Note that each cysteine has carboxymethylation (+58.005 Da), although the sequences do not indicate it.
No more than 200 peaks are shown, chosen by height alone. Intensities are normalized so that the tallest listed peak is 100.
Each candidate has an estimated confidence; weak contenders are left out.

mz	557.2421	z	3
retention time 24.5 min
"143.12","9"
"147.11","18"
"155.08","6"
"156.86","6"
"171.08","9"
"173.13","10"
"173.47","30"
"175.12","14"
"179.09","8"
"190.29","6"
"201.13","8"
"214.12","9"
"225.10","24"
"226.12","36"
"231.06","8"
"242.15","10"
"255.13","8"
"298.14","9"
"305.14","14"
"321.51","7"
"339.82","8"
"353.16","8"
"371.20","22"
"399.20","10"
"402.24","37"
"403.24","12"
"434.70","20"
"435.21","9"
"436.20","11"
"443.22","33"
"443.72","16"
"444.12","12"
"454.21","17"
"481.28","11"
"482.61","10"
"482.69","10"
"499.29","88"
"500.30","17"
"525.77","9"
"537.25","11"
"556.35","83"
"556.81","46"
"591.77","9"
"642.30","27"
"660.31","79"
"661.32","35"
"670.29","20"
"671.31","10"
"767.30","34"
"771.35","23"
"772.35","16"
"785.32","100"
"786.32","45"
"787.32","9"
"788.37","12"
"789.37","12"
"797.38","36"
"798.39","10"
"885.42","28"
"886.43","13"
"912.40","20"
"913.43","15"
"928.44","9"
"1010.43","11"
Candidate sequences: {"HSQTTDDPQCPPGTK": "firm"}
Modified residues: only the fixed ones; Molecular formula: C67H104N20O28S; Monoisotopic mass: 1668.7050 Da; Backbone bonds with an ion: 10 of 14; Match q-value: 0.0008; Neutral mass: 1668.704 Da; Residues whose order the peaks leave open: H1-S2, T5-D6, P12-T14
Interpreted peaks: 147.11 y1; 155.08 internal PG; 225.10 b2; 226.12 internal PQ; 353.16 b3; 402.24 y4; 434.70 y8-NH3++; 435.21 y8-NH3++ M+1; 436.20 b4-H2O; 443.22 y8++; 443.72 y8++ M+1; 454.21 b4; 481.28 y5-H2O; 499.29 y5; 500.30 y5 M+1; 537.25 b5-H2O; 642.30 y6-H2O; 660.31 y6; 661.32 y6 M+1; 670.29 b6; 767.30 b7-H2O; 771.35 y7-NH3; 772.35 y7-NH3 M+1; 785.32 b7; 786.32 b7 M+1; 787.32 b7 M+2; 788.37 y7; 789.37 y7 M+1; 885.42 y8; 886.43 y8 M+1; 1010.43 b9

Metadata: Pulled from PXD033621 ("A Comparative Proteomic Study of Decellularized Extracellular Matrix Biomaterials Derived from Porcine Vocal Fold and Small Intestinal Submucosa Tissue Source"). Sample source (organism): Sus scrofa. Conditions of this sample: material: small intestinal submucosa; treatment: decellularized (commercial). enzyme=trypsin. MS used: Orbitrap Fusion.